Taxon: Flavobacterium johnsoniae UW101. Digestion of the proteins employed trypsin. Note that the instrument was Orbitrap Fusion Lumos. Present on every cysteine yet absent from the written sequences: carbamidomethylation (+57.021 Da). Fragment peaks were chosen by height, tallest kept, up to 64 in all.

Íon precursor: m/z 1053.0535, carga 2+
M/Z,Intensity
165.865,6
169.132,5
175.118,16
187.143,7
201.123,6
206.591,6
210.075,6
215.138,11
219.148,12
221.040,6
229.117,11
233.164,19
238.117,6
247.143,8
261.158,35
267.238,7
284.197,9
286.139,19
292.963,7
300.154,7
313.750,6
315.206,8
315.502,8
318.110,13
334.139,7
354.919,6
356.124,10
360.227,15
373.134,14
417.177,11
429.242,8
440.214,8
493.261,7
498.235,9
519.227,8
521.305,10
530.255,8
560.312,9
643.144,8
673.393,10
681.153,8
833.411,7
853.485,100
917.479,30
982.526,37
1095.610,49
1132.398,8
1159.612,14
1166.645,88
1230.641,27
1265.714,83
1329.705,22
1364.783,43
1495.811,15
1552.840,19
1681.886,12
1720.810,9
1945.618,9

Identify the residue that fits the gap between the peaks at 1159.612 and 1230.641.
Difference 71.029, in line with alanine (A) (residue mass 71.037).

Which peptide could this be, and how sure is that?
LFVEGMVVAIEPM[Oxidation]INLGTR - 0.99

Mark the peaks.
175.12 → y1
233.16 → a2
261.16 → b2
284.20 → int. VAI
286.14 → int. VEG
318.11 → int. EGM
360.23 → b3
417.18 → int. VEGM
429.24 → y4-NH3
560.31 → y5
673.39 → y6
853.49 → y8-CH4SO
917.48 → y8
982.53 → y9-CH4SO
1095.61 → y10-CH4SO
1159.61 → y10
1166.65 → y11-CH4SO
1230.64 → y11
1265.71 → y12-CH4SO
1329.71 → y12
1364.78 → y13-CH4SO
1552.84 → y15-CH4SO
1681.89 → y16-CH4SO